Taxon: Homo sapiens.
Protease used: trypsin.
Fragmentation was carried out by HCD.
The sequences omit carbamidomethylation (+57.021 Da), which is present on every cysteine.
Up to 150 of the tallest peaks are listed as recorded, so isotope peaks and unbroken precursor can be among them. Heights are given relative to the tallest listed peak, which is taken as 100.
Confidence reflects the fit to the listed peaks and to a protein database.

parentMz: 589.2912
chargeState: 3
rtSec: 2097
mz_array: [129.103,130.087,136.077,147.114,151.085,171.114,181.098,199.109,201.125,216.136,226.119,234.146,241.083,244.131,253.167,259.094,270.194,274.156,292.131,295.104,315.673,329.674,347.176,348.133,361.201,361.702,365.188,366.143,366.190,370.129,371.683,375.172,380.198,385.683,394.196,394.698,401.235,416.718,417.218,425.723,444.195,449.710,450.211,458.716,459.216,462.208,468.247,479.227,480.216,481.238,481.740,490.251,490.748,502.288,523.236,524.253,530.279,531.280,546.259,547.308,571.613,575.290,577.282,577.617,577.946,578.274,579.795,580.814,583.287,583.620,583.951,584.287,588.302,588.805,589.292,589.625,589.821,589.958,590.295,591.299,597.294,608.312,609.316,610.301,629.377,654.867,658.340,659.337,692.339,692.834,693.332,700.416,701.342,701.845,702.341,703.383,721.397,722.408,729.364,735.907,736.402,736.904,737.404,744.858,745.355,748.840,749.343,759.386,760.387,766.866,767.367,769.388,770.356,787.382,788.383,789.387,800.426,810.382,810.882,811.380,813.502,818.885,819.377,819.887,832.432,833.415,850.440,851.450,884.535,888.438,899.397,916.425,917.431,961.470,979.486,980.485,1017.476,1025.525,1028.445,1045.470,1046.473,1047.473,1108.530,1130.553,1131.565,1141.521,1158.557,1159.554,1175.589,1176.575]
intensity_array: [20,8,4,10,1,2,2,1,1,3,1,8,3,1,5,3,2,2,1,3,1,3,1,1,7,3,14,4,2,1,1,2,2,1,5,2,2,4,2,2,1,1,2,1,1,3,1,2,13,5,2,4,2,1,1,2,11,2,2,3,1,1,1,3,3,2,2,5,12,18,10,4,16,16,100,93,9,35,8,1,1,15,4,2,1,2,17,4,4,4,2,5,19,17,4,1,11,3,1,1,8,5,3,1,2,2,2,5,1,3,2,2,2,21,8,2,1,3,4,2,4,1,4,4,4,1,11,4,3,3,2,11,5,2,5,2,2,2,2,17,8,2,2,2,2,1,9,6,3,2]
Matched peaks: y(1)-18 at 129.103; y(1)-17 at 130.087; y(1) at 147.114; y(2)-18 at 216.136; y(2) at 234.146; internal-EE-18 at 241.083; internal-KD at 244.131; b(2)-17 at 253.167; internal-EE at 259.094; b(2) at 270.194; b(5)^2 at 329.674; y(3)-18 at 347.176; y(6)^2 at 361.201; y(6)^2 isotope at 361.702; y(3) at 365.188; y(3) isotope at 366.190; internal-KDM at 375.172; b(6)-17^2 at 385.683; b(6)^2 at 394.196; b(6)^2 isotope at 394.698; b(3) at 401.235; y(7)-18^2 at 416.718; y(7)-18^2 isotope at 417.218; y(7)^2 at 425.723; b(7)-18^2 at 449.710; b(7)^2 at 458.716; b(7)^2 isotope at 459.216; y(4)-18 at 462.208; y(4) at 480.216; y(8)-18^2 at 481.238; y(8)-18^2 isotope at 481.740; a(4) at 502.288; b(8)^2 at 523.236; b(4) at 530.279; b(4) isotope at 531.280; y(9)-17^2 at 546.259; p-18^3 at 583.287; p-17^3 at 583.620; p-17^3 isotope at 583.951; p-17^3 2nd isotope at 584.287; p^3 at 589.292; p^3 isotope at 589.625; p^3 2nd isotope at 589.958; p^3 3rd isotope at 590.295; y(5) at 608.312; y(5) isotope at 609.316; b(5) at 658.340; b(5) isotope at 659.337; b(11)-18^2 at 692.339; b(11)-17^2 at 692.834; b(11)-17^2 isotope at 693.332; b(11)^2 at 701.342; b(11)^2 isotope at 701.845; b(11)^2 2nd isotope at 702.341; y(6)-18 at 703.383; y(6) at 721.397; y(12)^2 at 748.840; y(12)^2 isotope at 749.343; a(6) at 759.386; a(6) isotope at 760.387; b(12)^2 at 766.866; b(12)^2 isotope at 767.367; b(6)-17 at 770.356; b(6) at 787.382; b(6) isotope at 788.383; b(6) 2nd isotope at 789.387; b(13)^2 at 810.382; b(13)^2 isotope at 810.882; b(13)^2 2nd isotope at 811.380; y(7)-18 at 832.432; y(7)-17 at 833.415; y(7) at 850.440; y(7) isotope at 851.450; b(7)-17 at 899.397; b(7) at 916.425; b(7) isotope at 917.431; y(8)-18 at 961.470; y(8) at 979.486; y(8) isotope at 980.485; a(8) at 1017.476; b(8)-17 at 1028.445; b(8) at 1045.470; b(8) isotope at 1046.473; b(8) 2nd isotope at 1047.473; y(9) at 1108.530; a(9) at 1130.553; a(9) isotope at 1131.565; b(9)-17 at 1141.521; b(9) at 1158.557; b(9) isotope at 1159.554
Proposed peptide: LRMEQEEELKDMSK
Posterior probability: 99%
Molecular formula: C72H124N20O27S2
Backbone bonds with an ion: 12 of 13
From protein: Cilia- and flagella-associated protein 45 (CFAP45, Q9UL16)
Protein positions: 183-196
Residues whose order the peaks leave open: L1-R2